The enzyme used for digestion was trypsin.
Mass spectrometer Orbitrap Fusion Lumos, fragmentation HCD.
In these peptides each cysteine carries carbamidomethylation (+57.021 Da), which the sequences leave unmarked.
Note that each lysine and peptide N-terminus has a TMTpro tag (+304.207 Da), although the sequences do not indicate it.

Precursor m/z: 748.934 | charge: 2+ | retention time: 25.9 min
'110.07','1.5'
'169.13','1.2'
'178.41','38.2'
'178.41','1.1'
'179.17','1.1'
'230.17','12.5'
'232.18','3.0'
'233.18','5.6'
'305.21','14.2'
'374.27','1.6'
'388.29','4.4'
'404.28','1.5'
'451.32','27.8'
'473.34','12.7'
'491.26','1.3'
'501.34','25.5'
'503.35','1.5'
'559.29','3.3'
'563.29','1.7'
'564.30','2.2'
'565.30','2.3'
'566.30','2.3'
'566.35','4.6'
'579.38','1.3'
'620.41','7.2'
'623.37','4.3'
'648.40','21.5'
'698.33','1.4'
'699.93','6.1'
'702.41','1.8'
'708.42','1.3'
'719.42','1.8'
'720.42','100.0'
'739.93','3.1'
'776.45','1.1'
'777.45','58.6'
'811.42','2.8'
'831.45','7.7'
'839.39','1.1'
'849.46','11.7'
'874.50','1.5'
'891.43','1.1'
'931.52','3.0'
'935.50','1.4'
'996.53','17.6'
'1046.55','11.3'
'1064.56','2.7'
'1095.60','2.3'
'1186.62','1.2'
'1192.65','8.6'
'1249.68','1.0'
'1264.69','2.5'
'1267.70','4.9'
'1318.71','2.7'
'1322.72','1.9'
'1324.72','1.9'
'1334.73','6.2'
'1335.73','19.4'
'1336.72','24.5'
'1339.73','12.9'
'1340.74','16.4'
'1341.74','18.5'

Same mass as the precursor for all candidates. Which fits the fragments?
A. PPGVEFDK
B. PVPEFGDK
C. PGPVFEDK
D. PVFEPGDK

The answer is D.

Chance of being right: 99%
Fragment matches:
whole tag	305.21
a1	374.27
y1	451.32
a2	473.34
b2	501.34
y2	566.35
a3	620.41
y3	623.37
b3	648.40
y4-H2O	702.41
y4	720.42
p-H2O++	739.93
b4	777.45
y5-H2O	831.45
y5	849.46
b5	874.50
b6	931.52
y6	996.53
b7	1046.55
y7	1095.60